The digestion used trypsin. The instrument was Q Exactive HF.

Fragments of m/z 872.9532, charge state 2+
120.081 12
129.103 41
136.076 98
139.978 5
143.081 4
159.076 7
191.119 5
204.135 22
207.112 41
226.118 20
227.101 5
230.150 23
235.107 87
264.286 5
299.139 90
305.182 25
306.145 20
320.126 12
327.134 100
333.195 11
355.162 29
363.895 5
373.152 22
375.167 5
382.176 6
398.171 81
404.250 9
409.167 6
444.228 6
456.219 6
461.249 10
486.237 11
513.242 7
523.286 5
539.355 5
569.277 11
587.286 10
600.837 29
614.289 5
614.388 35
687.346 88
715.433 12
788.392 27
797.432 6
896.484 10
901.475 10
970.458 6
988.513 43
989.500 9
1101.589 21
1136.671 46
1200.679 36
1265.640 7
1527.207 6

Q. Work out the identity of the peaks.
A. F immonium 120.081; Y immonium 136.076; y2 204.135; PQ internal 226.118; TK internal 230.150; a2 299.139; y3 305.182; b2 327.134; PQM(ox) internal 373.152; YAF internal 382.176; b3 398.171; y4 404.250; AFPQ internal 444.228; PQM(ox)I internal 486.237; PLVTK internal 539.355; PQM(ox)IT internal 587.286; y11++ 600.837; y6 614.388; y7 715.433; y11-CH4SO 1136.671

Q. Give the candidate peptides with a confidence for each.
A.
  YYAFPQM(ox)ITPLVTKG (99%)
Probably mixed in: YAASSYLSLTPEQWK (2+), giving b2 235.107; b3 306.145; y2 333.195; y3 461.249; y5 687.346; y6 788.392; y7 901.475; y8 988.513; y9 1101.589